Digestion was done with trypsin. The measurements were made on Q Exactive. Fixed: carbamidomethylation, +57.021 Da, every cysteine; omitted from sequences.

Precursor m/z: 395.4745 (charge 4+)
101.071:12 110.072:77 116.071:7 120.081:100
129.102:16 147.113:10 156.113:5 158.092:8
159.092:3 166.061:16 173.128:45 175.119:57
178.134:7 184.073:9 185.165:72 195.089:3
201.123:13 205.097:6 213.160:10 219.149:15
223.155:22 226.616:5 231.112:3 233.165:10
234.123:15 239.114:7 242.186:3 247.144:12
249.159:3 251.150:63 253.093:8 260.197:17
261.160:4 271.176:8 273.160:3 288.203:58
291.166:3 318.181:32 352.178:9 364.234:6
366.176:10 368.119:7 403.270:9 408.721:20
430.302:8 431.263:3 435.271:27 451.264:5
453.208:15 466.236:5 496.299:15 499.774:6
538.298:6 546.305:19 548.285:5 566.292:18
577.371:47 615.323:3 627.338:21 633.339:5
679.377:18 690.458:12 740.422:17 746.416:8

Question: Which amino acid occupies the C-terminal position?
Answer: Arginine, i.e. R.

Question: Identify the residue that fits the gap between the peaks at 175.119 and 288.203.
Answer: Spacing 113.084 -> leucine or isoleucine (L/I), residue mass 113.084.

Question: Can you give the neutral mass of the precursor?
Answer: That works out to 1577.869 Da: (m/z − 1.00728) × 4.

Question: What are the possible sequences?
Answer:
* LHDSLLHLSQFLR [99%]

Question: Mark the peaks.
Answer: 101.071: Q immonium | 110.072: H immonium | 120.081: F immonium | 158.092: y1-NH3 | 173.128: SL-CO internal | 175.119: y1 | 201.123: SL internal | 223.155: a2 | 233.165: FL-CO internal | 251.150: b2 | 253.093: HD internal | 261.160: FL internal | 271.176: y2-NH3 | 288.203: y2 | 364.234: LLH internal | 366.176: b3 | 408.721: b7^2+ | 435.271: y3 | 451.264: SLLH internal | 453.208: b4 | 499.774: b9-H2O^2+ | 538.298: a5 | 546.305: y4-NH3 | 548.285: b5-H2O | 566.292: b5 | 633.339: y5-NH3 | 679.377: b6 | 746.416: y6-NH3

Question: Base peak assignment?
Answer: At m/z 120.081: F immonium, corresponding to the immonium ion of phenylalanine.

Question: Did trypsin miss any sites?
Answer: Missed cleavages: none.

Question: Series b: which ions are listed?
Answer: b2, b3, b4, b5, b6 and b7.

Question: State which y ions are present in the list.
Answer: y1, y2 and y3.